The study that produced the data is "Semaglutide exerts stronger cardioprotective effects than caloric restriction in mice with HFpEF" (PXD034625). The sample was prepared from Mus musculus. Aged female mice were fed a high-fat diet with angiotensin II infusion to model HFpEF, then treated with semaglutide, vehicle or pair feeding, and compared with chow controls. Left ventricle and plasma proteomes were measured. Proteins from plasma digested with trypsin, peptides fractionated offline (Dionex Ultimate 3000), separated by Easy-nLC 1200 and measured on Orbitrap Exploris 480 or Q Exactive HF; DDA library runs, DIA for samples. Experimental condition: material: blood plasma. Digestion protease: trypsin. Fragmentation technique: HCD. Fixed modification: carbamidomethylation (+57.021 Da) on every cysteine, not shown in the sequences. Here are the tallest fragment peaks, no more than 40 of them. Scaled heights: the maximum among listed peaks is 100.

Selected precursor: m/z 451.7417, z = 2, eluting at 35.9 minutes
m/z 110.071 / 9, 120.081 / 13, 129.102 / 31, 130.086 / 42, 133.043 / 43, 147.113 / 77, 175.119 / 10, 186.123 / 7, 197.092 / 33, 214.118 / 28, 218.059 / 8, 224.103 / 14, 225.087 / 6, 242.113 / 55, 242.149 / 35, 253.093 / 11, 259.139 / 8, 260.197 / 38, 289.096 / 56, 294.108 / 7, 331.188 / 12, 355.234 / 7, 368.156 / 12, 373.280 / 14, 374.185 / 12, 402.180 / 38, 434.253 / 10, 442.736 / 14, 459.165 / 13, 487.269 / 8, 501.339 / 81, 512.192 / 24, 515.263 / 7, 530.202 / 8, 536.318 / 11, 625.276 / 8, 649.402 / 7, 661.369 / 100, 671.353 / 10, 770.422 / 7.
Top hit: [+27.9949]-NVCGALIK, 80%
Fragment annotation: y1-H2O at 129.102; y1-NH3 at 130.086; C(cam) immonium at 133.043; y1 at 147.113; a2 at 214.118; internal-CG at 218.059; b2-H2O at 224.103; b2-NH3 at 225.087; b2 at 242.113; internal-GAL at 242.149; y2 at 260.197; internal-CGA at 289.096; y6^2 at 331.188; internal-GALI at 355.234; y3 at 373.280; internal-CGAL at 402.180; parent-H2O^2 at 442.736; b4 at 459.165; y5 at 501.339; b5-H2O at 512.192; b5 at 530.202; b6-H2O at 625.276; y6 at 661.369